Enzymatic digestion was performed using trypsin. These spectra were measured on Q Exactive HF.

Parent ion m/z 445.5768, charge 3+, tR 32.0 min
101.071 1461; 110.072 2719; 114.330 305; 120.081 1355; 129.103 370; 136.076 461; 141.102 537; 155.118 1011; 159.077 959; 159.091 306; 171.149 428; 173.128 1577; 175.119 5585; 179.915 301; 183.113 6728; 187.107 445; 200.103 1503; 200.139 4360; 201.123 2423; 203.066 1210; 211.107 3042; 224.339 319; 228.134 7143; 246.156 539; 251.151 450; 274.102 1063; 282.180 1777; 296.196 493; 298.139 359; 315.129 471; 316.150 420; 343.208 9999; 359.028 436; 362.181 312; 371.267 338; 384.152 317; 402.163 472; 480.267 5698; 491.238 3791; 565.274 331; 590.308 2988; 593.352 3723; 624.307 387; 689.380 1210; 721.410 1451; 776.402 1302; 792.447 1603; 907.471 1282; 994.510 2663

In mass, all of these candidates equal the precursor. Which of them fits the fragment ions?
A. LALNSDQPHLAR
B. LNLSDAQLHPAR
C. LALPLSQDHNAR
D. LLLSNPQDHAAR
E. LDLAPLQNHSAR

B fits best.

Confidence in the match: firm, 99%
Fragment matches: 343.208 = y3 | 228.134 = b2 | 480.267 = y4 | 175.119 = y1 | 200.139 = a2 | 593.352 = y5 | 211.107 = b2-17 | 110.072 = H immonium | 994.510 = y9 | 792.447 = y7 | 200.103 = int. AQ | 101.071 = Q immonium | 721.410 = y6 | 907.471 = y8 | 203.066 = int. SD | 274.102 = int. SDA | 246.156 = y2 | 402.163 = int. SDAQ | 315.129 = int. DAQ | 251.151 = int. LH | 316.150 = int. LSD | 298.139 = int. LSD-18
Likely also present: LSVVGAGMR/2 at m/z 445.25, with 201.123 = b2 | 491.238 = y5 | 590.308 = y6 | 689.380 = y7 | 776.402 = y8